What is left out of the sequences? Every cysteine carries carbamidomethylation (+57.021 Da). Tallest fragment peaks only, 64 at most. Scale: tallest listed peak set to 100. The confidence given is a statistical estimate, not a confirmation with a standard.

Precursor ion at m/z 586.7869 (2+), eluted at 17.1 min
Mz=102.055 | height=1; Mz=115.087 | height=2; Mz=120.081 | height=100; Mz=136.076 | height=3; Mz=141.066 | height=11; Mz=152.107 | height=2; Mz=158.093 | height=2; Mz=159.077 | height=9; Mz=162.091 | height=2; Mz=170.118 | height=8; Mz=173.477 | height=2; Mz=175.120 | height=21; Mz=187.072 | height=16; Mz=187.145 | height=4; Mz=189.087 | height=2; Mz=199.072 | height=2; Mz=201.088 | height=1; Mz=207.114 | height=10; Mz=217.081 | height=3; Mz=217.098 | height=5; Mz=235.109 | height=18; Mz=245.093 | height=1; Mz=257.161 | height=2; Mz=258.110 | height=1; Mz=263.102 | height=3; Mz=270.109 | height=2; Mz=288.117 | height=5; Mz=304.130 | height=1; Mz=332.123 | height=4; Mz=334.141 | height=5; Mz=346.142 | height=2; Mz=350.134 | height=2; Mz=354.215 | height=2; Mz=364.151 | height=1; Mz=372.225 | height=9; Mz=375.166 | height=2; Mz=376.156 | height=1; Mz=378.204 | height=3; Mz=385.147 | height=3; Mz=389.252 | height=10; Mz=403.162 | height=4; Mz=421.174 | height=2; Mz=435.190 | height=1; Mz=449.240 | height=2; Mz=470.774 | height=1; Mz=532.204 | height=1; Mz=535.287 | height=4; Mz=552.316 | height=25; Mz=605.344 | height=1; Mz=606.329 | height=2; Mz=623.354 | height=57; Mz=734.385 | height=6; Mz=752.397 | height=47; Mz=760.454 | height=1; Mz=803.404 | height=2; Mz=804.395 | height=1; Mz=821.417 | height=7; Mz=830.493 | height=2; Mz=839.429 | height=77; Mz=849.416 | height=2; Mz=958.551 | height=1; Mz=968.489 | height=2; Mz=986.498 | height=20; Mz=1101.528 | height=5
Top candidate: ADFSEAYK[hydroxyisobutyryl]R (confidence 0.90)
Mods: hydroxyisobutyrylation on K8 | Chemical formula: C52H77N13O18 | Theoretical neutral mass: 1171.5510 Da | Precursor error: +7.1 ppm | Matched intensity: 89% | Bonds covered: 8 of 8 | Source protein: 2',3'-cyclic-nucleotide 3'-phosphodiesterase (Cnp, P16330) | Protein positions: 94-102 | Taxon: Mus musculus | Neutral mass: 1171.559 Da | Stretches of unproven order: none
Peak annotations:
Mz=102.055 | height=1 | assignment=immonium E; Mz=115.087 | height=2 | assignment=n/a; Mz=120.081 | height=100 | assignment=immonium F; Mz=136.076 | height=3 | assignment=immonium Y; Mz=141.066 | height=11 | assignment=n/a; Mz=152.107 | height=2 | assignment=n/a; Mz=158.093 | height=2 | assignment=y1-NH3+; Mz=159.077 | height=9 | assignment=a2+; Mz=162.091 | height=2 | assignment=n/a; Mz=170.118 | height=8 | assignment=n/a; Mz=173.477 | height=2 | assignment=n/a; Mz=175.120 | height=21 | assignment=y1+; Mz=187.072 | height=16 | assignment=b2+; Mz=187.145 | height=4 | assignment=n/a; Mz=189.087 | height=2 | assignment=internal SE-CO; Mz=199.072 | height=2 | assignment=internal SE-H2O; Mz=201.088 | height=1 | assignment=internal EA; Mz=207.114 | height=10 | assignment=internal FS-CO; Mz=217.081 | height=3 | assignment=internal SE; Mz=217.098 | height=5 | assignment=internal FS-H2O; Mz=235.109 | height=18 | assignment=internal FS; Mz=245.093 | height=1 | assignment=n/a; Mz=257.161 | height=2 | assignment=n/a; Mz=258.110 | height=1 | assignment=n/a; Mz=263.102 | height=3 | assignment=internal DF; Mz=270.109 | height=2 | assignment=n/a; Mz=288.117 | height=5 | assignment=n/a; Mz=304.130 | height=1 | assignment=n/a; Mz=332.123 | height=4 | assignment=internal DFS-H2O; Mz=334.141 | height=5 | assignment=b3+; Mz=346.142 | height=2 | assignment=internal FSE-H2O; Mz=350.134 | height=2 | assignment=internal DFS; Mz=354.215 | height=2 | assignment=n/a; Mz=364.151 | height=1 | assignment=internal FSE; Mz=372.225 | height=9 | assignment=y2-NH3+; Mz=375.166 | height=2 | assignment=n/a; Mz=376.156 | height=1 | assignment=n/a; Mz=378.204 | height=3 | assignment=internal YK[hydroxyisobutyryl]; Mz=385.147 | height=3 | assignment=n/a; Mz=389.252 | height=10 | assignment=y2+; Mz=403.162 | height=4 | assignment=b4-H2O+; Mz=421.174 | height=2 | assignment=b4+; Mz=435.190 | height=1 | assignment=internal FSEA; Mz=449.240 | height=2 | assignment=internal AYK[hydroxyisobutyryl]; Mz=470.774 | height=1 | assignment=n/a; Mz=532.204 | height=1 | assignment=b5-H2O+; Mz=535.287 | height=4 | assignment=y3-NH3+; Mz=552.316 | height=25 | assignment=y3+; Mz=605.344 | height=1 | assignment=y4-H2O+; Mz=606.329 | height=2 | assignment=y4-NH3+; Mz=623.354 | height=57 | assignment=y4+; Mz=734.385 | height=6 | assignment=y5-H2O+; Mz=752.397 | height=47 | assignment=y5+; Mz=760.454 | height=1 | assignment=n/a; Mz=803.404 | height=2 | assignment=n/a; Mz=804.395 | height=1 | assignment=n/a; Mz=821.417 | height=7 | assignment=y6-H2O+; Mz=830.493 | height=2 | assignment=n/a; Mz=839.429 | height=77 | assignment=y6+; Mz=849.416 | height=2 | assignment=n/a; Mz=958.551 | height=1 | assignment=n/a; Mz=968.489 | height=2 | assignment=y7-H2O+; Mz=986.498 | height=20 | assignment=y7+; Mz=1101.528 | height=5 | assignment=y8+

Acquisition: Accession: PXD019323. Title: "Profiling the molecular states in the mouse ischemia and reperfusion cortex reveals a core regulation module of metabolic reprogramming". The sample was obtained from Mus musculus. The peptides come from proteins digested with trypsin. Note that the data were acquired on Q Exactive Plus with HCD fragmentation.